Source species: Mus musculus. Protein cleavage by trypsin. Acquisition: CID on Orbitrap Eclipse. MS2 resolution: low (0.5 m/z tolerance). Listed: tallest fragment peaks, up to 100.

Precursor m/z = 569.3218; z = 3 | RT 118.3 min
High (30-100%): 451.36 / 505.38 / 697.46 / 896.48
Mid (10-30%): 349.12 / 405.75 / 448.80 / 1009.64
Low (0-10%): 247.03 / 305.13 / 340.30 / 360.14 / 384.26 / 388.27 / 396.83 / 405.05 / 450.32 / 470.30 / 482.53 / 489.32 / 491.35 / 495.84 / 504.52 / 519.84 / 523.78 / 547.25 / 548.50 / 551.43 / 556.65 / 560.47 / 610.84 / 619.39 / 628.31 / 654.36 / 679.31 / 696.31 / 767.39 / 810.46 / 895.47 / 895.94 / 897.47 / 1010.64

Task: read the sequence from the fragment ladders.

The precursor m/z of 569.3218 at charge 3+ translates to a neutral mass of 1704.944 Da.

Stepping through the y ions from the C-terminus, beginning from water plus a proton (19.018):
y1 451.36: +432.34 = K(+304.21)
y3 697.46: +246.10 = perhaps D + M, or F + V, or M(+15.99) + V (order unknown)
y4 810.46: +113.00 = L/I
From the last y ion up to MH+: 895.49 = a gap, left open

The b series is read from the N-terminus and starts from a proton (1.007):
b1 491.35: +490.34 = W with the terminal +304.21
b2 654.36: +163.01 = Y
b3 767.39: +113.03 = L/I
b4 896.48: +129.09 = E
b5 1009.64: +113.16 = L/I
Step from the last b ion to MH+ less water: 678.30 = a gap, left open

Sequence with mass gaps: (+304.21)-WYLEL[246.10]K(+304.21). Read L as L or I.

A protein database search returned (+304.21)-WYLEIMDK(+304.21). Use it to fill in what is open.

246.10 = MD (calculated 246.067)
Calculated mass 1704.941 Da; observed 1704.944 Da.

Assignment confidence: very strong
What each peak is: {"y3 2+": 349.12, "b3 2+": 384.26, "y4 2+": 405.75, "b4 2+": 448.80, "y1": 451.36, "b1": 491.35, "b5 2+": 505.38, "y2-H2O": 548.50, "b7 2+": 628.31, "b2": 654.36, "y3-H2O": 679.31, "y3": 697.46, "b3": 767.39, "y4": 810.46, "b4": 896.48, "b4 isotope": 897.47, "b5": 1009.64, "b5 isotope": 1010.64}